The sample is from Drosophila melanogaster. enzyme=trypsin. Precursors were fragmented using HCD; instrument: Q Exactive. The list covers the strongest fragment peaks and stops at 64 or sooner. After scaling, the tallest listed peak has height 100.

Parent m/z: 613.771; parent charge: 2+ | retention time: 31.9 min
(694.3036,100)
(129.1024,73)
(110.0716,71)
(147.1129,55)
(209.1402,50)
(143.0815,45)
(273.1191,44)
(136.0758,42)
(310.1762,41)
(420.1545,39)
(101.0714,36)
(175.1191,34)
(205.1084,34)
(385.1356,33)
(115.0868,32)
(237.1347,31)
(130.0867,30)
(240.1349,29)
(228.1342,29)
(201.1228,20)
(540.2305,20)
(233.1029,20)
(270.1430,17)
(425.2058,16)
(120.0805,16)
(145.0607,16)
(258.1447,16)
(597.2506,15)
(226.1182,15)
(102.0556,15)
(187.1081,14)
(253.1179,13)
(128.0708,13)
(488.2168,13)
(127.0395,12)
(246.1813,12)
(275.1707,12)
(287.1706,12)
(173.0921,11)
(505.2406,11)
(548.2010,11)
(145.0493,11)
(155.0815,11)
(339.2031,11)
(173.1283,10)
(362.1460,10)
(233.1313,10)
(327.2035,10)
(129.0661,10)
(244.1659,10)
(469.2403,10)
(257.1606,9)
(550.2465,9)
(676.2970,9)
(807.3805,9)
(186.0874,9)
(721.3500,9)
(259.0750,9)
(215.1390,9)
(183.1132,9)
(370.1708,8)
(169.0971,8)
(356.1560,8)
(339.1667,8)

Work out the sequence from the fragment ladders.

Precursor m/z = 613.771, charge = 2+, neutral mass = 1225.527 Da.

Start at 19.018 (water plus a proton) and follow the y series from the C-terminus:
y1 147.1129: +128.0951 = K
y2 310.1762: +163.0633 = Y
y3 425.2058: +115.0296 = D
y4 540.2305: +115.0247 = tentatively D
y5 597.2506: +57.0201 = G
y6 694.3036: +97.0530 = P
y7 807.3805: +113.0769 = L/I
From the end of the y ladder to the whole peptide (MH+): 419.15 = residues left unassigned

Series: b; read from: N-terminus; start: a proton (1.007):
b2 145.0607: +144.0534 = a gap that fits G + S (order open)
b3 273.1191: +128.0584 = Q
b4 420.1545: +147.0354 = M(+15.99)

Combined: [144.0534]QM[+15.9949]LPG[115.0247]DYK. These steps give only the mass of each gap. Any L could be I.

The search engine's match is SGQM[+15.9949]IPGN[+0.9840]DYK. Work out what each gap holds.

The gap of 144.0534 is SG, calculated 144.053.
The gap of 115.0247 is N[+0.9840], calculated 115.027.
Total: 1225.529 Da calculated, 1225.527 Da from the precursor.

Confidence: 98%
Identified fragments: y1 at 147.1129, y2 at 310.1762, y3 at 425.2058, y4 at 540.2305, y5 at 597.2506, y6 at 694.3036, y7 at 807.3805, b2 at 145.0607, b3 at 273.1191, b4 at 420.1545, y1-18 at 129.1024, y1-17 at 130.0867, y6-18 at 676.2970, b4-64 at 356.1560, b5-64 at 469.2403, int(PGN[+0.9840]D) at 385.1356, int(PGN[+0.9840]DY) at 548.2010, imm. Q at 101.0714, imm. Y at 136.0758